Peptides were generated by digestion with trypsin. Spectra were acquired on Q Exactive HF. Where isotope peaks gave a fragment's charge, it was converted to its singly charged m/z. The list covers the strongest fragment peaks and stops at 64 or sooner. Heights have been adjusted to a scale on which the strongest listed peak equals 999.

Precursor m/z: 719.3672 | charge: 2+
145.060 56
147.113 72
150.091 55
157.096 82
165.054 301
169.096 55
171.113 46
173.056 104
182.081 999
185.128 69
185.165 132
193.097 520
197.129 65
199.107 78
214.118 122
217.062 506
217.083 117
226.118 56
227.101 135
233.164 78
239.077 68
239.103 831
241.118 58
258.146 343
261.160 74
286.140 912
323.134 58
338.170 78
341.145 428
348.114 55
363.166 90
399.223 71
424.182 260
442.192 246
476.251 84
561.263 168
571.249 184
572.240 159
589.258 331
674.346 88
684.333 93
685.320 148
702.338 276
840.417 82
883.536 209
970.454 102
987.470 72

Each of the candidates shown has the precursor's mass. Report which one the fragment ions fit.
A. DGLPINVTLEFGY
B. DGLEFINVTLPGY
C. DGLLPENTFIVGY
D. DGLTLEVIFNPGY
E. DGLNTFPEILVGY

Answer: C
Totals of matched b and y ions: 4 for A, 4 for B, 8 for C, 4 for D and 6 for E.

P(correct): 99%
Fragment ions:
y(1) 182.081
y(2) 239.103
y(3) 338.170
b(2) 173.056
b(3) 286.140
b(4) 399.223
b(8) 840.417
b(9) 987.470
b(9)-NH3 970.454
a(2) 145.060
a(3) 258.146
internal-PEN-H2O 323.134
internal-PEN 341.145
internal-NTF 363.166
internal-PENT 442.192
internal-NTFI 476.251
internal-PENTF 589.258